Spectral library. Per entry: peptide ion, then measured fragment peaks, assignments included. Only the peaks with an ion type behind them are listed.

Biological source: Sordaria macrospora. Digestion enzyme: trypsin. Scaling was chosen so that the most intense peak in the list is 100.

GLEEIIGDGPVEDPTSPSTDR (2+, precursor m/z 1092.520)
171.113 11 b2
175.119 6 y1
241.082 2 int(EE-H2O)
243.134 4 int(LE)
259.092 11 int(EE)
300.155 11 b3
326.171 2 int(PVE)
354.166 3 int(LEE-H2O)
372.177 11 int(LEE)
401.206 4 a4
411.187 5 b4-H2O
413.240 3 int(EIIG)
429.198 36 b4
441.197 2 int(PVED)
514.287 15 a5
524.272 8 b5-H2O
542.282 30 b5
575.278 34 y5
627.373 4 a6
655.373 6 b6
662.309 10 y6
712.389 2 b7
763.359 2 y7
809.399 2 b8-H2O
842.396 2 y8-H2O
860.412 100 y8
975.436 21 y9
1104.480 15 y10
1300.602 24 y12
1340.601 2 y13-NH3
1357.622 56 y13
1529.677 32 y15
1625.727 4 y16-NH3
1642.754 19 y16
1643.757 22 y16 isotope
Probability correct: 99%

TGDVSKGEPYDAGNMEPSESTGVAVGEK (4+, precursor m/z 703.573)
216.134 3 int(SK)
243.108 3 int(AGN)
261.090 5 int(ME)
274.103 18 b3
296.124 9 int(EPS-H2O)
314.134 6 int(EPS)
333.176 15 y3
345.176 7 a4
358.138 3 int(DAGN)
373.173 4 b4
376.151 10 int(PYD)
401.166 3 int(PSES)
432.246 9 y4
447.188 3 int(GEPY)
460.205 3 b5
503.282 17 y5
588.301 3 b6
602.354 5 y6
618.250 10 int(PYDAGN)
659.372 29 y7
756.352 4 b8-H2O
760.421 13 y8
774.363 34 b8
826.350 3 b16++
847.453 29 y9
958.479 3 y10-H2O
976.496 17 y10
1034.472 12 b10
1045.512 4 y11-H2O
1063.524 25 y11
1142.567 17 y12-H2O
1149.502 24 b11
1160.578 100 y12
1220.536 14 b12
1277.567 16 b13
1373.584 5 b14-H2O
1391.603 19 b14
1522.646 18 b15
Probability correct: 99%

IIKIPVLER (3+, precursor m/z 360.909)
84.081 7 imm K-NH3
86.097 100 imm L/I
112.087 1 imm R-NH3
158.093 2 y1-NH3
169.133 6 b3-H2O++
175.119 25 y1
197.129 3 int(PV)
199.181 19 a2
214.192 1 int(IK-CO)
215.139 2 int(LE-CO)
227.175 5 b2
242.186 18 int(IK)
243.134 4 int(LE)
283.207 2 b5++
286.151 1 y2-H2O
287.134 3 y2-NH3
304.161 18 y2
307.186 5 y5++
327.272 1 a3
337.259 5 b3-H2O
355.270 17 b3
400.221 3 y3-NH3
417.245 74 y3
450.344 5 b4-H2O
452.322 7 int(IKIP)
468.354 14 b4
516.315 13 y4
537.412 10 a5
565.406 5 b5
613.366 88 y5
726.451 25 y6
Probability correct: 99%

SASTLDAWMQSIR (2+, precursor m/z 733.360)
131.082 18 a2
159.077 18 b2
159.091 6 imm W
161.093 4 int(ST-CO)
171.076 5 int(ST-H2O)
175.119 12 y1
187.145 7 int(TL-CO)
189.088 4 int(ST)
201.123 2 int(SI)
215.139 4 int(TL)
228.098 6 b3-H2O
246.110 6 b3
288.204 3 y2
329.145 17 b4-H2O
330.165 3 int(TLD)
347.157 3 b4
375.236 10 y3
442.228 2 b5-H2O
503.293 16 y4
557.260 2 b6-H2O
634.335 32 y5
820.413 49 y6
891.450 51 y7
989.458 3 y8-NH3
1006.476 100 y8
1119.560 31 y9
1220.613 11 y10
1307.641 12 y11
Probability correct: 99%

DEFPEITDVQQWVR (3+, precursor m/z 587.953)
158.093 3 y1-NH3
159.092 20 imm W
175.119 41 y1
187.143 2 int(IT-CO)
199.107 25 int(PE-CO)
200.113 1 int(PE-CO) isotope
215.140 3 int(IT)
217.082 85 a2
217.134 4 int(FP-CO)
227.102 96 int(PE)
228.134 5 int(VQ)
245.077 100 b2
245.127 5 int(FP)
257.161 4 y2-NH3
274.188 21 y2
277.119 4 int(EF)
340.187 35 int(PEI)
374.173 6 int(EFP)
392.145 19 b3
460.266 50 y3
489.199 3 b4
556.261 42 int(PEITD)
570.315 4 y4-H2O
571.303 16 y4-NH3
618.240 10 b5
699.358 30 y5-NH3
703.325 11 a6
716.383 92 y5
731.322 7 b6
815.457 42 y6
930.475 37 y7
1031.525 52 y8
1144.596 18 y9
1273.634 6 y10
Probability correct: 99%